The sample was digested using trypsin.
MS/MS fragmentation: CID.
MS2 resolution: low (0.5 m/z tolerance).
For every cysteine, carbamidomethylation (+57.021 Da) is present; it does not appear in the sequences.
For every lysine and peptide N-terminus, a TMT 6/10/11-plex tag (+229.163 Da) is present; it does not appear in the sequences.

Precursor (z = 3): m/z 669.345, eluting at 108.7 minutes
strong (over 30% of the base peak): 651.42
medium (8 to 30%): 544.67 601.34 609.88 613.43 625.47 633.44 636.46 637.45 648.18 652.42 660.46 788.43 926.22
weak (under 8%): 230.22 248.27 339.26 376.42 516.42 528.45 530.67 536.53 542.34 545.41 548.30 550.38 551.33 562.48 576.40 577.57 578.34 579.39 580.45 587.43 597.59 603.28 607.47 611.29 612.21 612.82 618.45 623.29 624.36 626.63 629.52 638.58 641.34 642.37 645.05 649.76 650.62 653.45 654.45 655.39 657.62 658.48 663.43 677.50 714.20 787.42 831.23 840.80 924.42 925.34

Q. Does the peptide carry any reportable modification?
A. Yes, it is modified: oxidation on M10.

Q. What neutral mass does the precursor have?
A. It is 2005.013 Da, since (m/z − 1.00728) × 3 gives that value.

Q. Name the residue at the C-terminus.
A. Lysine, K.

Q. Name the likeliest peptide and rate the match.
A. WEQDYHLQPM(ox)GK (99%)

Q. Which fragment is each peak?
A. y8++ 609.88 | b4+ or y5-NH3+ 788.43 | b7++ 601.34 | b6++ 544.67 | y4-NH3+ 660.46 | y4+ 677.50 | y1+ 376.42

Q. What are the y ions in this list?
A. y1, y4 and y8.

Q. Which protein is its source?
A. Anoctamin-6 (Ano6, Q6P9J9), residues 650 to 661.

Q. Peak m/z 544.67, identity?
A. The ion observed at m/z 544.67 is b6++. It represents the first 6 residues (WEQDYH), charge 2+.